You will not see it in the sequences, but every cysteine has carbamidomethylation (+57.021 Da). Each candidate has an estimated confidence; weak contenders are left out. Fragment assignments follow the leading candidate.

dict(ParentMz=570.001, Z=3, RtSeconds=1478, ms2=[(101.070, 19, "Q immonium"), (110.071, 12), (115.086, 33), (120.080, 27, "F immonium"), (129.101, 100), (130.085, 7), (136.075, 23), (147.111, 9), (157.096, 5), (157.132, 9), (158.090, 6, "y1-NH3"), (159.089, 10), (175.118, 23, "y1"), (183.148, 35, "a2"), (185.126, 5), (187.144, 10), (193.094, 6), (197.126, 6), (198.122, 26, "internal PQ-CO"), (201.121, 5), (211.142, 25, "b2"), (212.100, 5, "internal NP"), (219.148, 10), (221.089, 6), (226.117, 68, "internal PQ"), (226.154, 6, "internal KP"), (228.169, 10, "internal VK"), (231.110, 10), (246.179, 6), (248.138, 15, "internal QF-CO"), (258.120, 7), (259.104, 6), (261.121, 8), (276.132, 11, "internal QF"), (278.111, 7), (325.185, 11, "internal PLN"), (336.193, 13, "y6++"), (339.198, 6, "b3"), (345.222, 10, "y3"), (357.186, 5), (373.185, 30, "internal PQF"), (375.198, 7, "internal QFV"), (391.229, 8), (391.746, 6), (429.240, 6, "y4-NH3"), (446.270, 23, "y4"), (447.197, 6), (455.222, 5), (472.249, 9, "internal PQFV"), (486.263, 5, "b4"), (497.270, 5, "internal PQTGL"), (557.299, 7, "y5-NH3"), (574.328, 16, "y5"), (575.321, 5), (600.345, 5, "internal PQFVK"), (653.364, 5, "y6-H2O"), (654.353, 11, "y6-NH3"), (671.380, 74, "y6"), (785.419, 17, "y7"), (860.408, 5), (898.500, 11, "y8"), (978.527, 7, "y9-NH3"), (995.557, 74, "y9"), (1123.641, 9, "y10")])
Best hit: LPQFVKPLNPQTGLR (firm)
Calculated mass: 1706.9832 Da
Bonds covered: 12 of 14
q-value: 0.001
Precursor neutral mass: 1706.981 Da

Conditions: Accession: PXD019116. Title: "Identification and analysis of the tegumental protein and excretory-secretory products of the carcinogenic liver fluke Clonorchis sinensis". Organisms in this study: Rattus norvegicus and Clonorchis sinensis. The sample: time: adult stage. enzyme=trypsin. The experiment used LTQ Orbitrap Elite as its mass spectrometer.